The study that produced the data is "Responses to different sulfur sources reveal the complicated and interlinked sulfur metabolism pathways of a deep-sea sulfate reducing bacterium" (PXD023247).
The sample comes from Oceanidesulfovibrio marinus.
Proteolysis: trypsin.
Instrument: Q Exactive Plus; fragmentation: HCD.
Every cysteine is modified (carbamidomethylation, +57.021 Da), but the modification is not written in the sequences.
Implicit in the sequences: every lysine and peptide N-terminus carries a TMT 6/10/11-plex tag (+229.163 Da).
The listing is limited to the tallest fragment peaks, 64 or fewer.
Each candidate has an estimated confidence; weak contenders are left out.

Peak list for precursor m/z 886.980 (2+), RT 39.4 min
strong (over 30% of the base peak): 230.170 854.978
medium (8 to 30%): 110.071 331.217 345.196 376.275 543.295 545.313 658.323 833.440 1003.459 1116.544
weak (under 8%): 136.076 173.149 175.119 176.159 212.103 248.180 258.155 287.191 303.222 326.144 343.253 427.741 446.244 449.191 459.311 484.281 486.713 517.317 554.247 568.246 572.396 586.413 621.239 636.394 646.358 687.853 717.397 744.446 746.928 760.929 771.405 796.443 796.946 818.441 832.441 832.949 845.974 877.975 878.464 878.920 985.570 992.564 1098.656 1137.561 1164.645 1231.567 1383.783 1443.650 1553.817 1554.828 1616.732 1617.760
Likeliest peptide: DTVTATFGDLM[Oxidation]K
Est. probability: 0.99
Elemental formula: C72[13C]8H131N15[15N]2O25S
Explained intensity: 50%
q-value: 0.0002
Order not fixed by the main ion series: F7-D9, L10-M11
Fragment matches: 854.978 [precursor-64^2], 230.170 [whole tag], 376.275 [y1], 345.196 [b1], 545.313 [b3], 572.396 [y3-64], 877.975 [precursor-18^2], 1137.561 [b9], 446.244 [b2], 636.394 [y3], 717.397 [b5], 878.464 [precursor-17^2], 646.358 [b4], 1164.645 [y9-64], 818.441 [b6], 992.564 [y7-64], 744.446 [y5-64], 459.311 [y2-64], 517.317 [a3]